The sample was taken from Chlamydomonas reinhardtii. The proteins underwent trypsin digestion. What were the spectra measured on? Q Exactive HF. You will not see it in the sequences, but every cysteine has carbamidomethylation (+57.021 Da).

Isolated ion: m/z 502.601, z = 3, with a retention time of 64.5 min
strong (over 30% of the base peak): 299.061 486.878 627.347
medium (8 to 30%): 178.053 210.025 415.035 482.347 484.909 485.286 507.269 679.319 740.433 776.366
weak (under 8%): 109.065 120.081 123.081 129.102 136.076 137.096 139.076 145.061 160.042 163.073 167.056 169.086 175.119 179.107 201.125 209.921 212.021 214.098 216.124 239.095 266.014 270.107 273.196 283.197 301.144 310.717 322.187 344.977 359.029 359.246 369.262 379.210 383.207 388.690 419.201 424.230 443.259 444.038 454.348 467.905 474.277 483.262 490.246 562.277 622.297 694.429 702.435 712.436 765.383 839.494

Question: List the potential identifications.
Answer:
* VRLLM(+15.99)TPGDQGFR - 0.99

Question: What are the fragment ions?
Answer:
  120.081 b2-NH3++
  175.119 y1
  270.107 int(PGD)
  322.187 y2
  369.262 b3
  379.210 y3
  388.690 y7++
  454.348 a4
  482.347 b4
  490.246 y4-NH3
  507.269 y4
  622.297 y5
  679.319 y6
  776.366 y7

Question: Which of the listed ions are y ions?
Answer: y1, y2, y3, y4, y5, y6 and y7.

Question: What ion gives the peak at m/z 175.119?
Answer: m/z 175.119, ion y1, the last residue (R), charge 1+.